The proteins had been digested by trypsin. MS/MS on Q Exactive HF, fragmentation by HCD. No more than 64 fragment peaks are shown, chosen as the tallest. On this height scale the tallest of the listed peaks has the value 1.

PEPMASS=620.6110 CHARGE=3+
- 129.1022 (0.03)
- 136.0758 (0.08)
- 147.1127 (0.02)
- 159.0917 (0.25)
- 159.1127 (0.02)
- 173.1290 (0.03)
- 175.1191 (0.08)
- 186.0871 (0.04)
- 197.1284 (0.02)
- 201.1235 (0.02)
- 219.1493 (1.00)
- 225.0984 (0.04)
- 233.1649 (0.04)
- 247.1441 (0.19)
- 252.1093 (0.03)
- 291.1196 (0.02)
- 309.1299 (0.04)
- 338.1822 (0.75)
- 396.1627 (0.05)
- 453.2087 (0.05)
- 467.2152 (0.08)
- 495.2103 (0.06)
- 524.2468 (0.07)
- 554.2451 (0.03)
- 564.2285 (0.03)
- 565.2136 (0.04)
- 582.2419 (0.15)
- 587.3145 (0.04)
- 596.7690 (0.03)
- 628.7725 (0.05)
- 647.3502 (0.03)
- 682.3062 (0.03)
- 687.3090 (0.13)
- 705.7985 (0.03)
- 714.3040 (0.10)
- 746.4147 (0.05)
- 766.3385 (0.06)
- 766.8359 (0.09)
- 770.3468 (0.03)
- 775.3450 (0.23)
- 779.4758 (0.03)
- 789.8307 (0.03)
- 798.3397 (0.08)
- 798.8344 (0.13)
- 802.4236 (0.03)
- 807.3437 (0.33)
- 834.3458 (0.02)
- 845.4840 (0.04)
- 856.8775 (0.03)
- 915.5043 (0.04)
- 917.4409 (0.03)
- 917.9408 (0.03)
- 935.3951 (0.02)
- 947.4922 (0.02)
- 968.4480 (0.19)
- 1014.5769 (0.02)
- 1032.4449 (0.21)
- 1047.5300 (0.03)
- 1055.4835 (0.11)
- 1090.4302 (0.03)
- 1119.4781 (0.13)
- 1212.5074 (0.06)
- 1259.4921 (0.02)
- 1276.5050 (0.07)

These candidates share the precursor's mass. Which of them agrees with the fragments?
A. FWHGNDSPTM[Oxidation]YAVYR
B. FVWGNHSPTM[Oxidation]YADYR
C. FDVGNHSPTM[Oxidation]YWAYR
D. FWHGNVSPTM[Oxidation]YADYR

B
The b and y ions that match come to 3 for A, 14 for B, 4 for C and 10 for D.

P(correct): 99%
Annotation:
  136.0758 immonium Y
  159.0917 immonium W
  175.1191 y1
  219.1493 a2
  225.0984 internal HS
  247.1441 b2
  252.1093 internal NH
  309.1299 internal GNH
  338.1822 y2
  396.1627 internal GNHS
  453.2087 y3
  495.2103 internal WGNH
  524.2468 y4
  596.7690 y10-64^2+
  628.7725 y10^2+
  682.3062 y12-64^2+
  687.3090 y5
  714.3040 y12^2+
  770.3468 y6-64
  775.3450 y13-64^2+
  798.3397 y13-18^2+
  798.8344 y13-17^2+
  807.3437 y13^2+
  834.3458 y6
  856.8775 y14^2+
  935.3951 y7
  968.4480 y8-64
  1032.4449 y8
  1055.4835 y9-64
  1119.4781 y9